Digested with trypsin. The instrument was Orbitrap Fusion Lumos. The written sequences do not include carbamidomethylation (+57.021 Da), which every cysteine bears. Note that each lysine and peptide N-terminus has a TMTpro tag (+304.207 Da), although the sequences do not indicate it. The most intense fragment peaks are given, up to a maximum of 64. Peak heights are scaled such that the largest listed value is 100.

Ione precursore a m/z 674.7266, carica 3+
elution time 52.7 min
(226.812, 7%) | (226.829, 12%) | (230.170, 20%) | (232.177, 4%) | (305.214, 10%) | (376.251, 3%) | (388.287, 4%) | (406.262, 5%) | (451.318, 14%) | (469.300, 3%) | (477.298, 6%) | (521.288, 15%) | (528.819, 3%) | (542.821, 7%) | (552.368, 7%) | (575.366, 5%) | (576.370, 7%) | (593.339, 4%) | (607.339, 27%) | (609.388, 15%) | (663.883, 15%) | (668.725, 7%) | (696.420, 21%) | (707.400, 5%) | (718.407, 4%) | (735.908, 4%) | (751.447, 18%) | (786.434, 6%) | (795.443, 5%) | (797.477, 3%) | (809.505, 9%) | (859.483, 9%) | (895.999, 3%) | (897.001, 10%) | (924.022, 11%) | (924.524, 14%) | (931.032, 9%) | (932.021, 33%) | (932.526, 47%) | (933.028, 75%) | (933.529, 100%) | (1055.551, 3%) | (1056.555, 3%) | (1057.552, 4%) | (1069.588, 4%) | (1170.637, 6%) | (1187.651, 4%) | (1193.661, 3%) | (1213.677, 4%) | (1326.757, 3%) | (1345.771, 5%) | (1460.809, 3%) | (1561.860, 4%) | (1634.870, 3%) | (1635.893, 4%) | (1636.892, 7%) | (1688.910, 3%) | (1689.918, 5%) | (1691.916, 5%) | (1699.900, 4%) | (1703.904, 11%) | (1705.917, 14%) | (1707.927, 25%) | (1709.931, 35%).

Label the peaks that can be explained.
305.21 intact tag, 406.26 b1+, 451.32 y1+, 477.30 b3++, 521.29 b2+, 542.82 b4++, 552.37 y2+, 607.34 b5++, 609.39 y3+, 663.88 b6++, 668.73 parent-H2O+++, 696.42 y4+, 707.40 b7++, 735.91 b8++, 751.45 y8++, 786.43 b9++, 809.51 y5+, 1069.59 y7+, 1213.68 b5+, 1326.76 b6+

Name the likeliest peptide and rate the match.
TDKMELSGTK
Conf.: 99%
Other contenders: none in contention

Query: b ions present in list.
b1, b2, b3, b4, b5, b6, b7, b8 and b9.

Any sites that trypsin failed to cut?
1 missed, following K3.